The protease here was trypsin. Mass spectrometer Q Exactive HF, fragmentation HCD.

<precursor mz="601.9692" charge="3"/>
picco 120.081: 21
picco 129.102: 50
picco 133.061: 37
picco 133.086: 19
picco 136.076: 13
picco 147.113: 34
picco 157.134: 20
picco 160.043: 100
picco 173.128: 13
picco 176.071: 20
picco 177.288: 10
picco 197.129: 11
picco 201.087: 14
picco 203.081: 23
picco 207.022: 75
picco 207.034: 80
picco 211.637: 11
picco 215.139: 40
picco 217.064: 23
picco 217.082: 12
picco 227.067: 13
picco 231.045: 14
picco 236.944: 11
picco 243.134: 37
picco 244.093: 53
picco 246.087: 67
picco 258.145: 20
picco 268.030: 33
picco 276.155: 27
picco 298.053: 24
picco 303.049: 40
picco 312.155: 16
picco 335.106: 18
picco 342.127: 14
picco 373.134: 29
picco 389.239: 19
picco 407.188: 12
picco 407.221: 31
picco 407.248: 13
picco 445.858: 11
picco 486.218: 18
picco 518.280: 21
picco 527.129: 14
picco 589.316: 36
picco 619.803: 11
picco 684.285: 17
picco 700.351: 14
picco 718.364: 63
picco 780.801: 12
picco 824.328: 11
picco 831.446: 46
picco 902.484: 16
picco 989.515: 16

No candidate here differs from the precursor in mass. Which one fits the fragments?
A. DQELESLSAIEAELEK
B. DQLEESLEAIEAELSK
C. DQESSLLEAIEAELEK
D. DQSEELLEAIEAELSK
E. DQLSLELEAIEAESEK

Answer: A (DQELESLSAIEAELEK). Matched b and y ions stand at 12 for A, 4 for B, 10 for C, 3 for D and 3 for E.

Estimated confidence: secure, 99%
Assigned peaks: 129.10: y1-H2O, 147.11: y1, 227.07: b2-NH3, 244.09: b2, 258.15: y2-H2O, 276.16: y2, 373.13: b3, 389.24: y3, 407.22: y7-H2O++, 486.22: b4, 518.28: y4, 589.32: y5, 684.29: b6-H2O, 700.35: y6-H2O, 718.36: y6, 831.45: y7, 902.48: y8, 989.52: y9